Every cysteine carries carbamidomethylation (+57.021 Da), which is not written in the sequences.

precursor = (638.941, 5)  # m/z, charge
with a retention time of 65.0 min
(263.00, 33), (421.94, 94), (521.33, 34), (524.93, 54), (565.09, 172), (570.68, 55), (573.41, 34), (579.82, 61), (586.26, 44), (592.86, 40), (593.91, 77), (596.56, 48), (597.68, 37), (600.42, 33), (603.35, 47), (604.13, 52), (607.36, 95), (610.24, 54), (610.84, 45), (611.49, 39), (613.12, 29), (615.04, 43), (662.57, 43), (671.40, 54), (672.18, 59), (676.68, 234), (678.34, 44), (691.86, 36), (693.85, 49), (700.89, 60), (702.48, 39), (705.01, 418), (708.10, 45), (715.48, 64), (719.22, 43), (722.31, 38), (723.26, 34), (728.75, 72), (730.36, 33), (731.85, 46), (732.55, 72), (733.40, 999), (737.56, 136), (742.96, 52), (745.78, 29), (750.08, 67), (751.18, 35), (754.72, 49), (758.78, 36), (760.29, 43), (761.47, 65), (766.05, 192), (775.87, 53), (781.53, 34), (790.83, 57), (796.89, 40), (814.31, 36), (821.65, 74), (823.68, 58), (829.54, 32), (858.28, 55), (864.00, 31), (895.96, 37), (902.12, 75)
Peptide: DM[Oxidation]LILQHKFEVETKEGKRQTRTCTLL - 0.90
Theoretical neutral mass: 3189.6638 Da; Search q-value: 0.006; Taxon: Schizosaccharomyces pombe; Order not fixed by the main ion series: D1-M2, L3-Q6, H7-E12, T13-R21, T22-L26
Matched peaks: b2 263.00, y14+++ 565.09, y5 607.36, b6 730.36

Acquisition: Sample from Schizosaccharomyces pombe OY26. The proteins underwent Asp-N digestion. For these measurements the instrument was LTQ Orbitrap Elite and fragmentation was done by CID. Expect fragment mass errors of up to 0.5 m/z.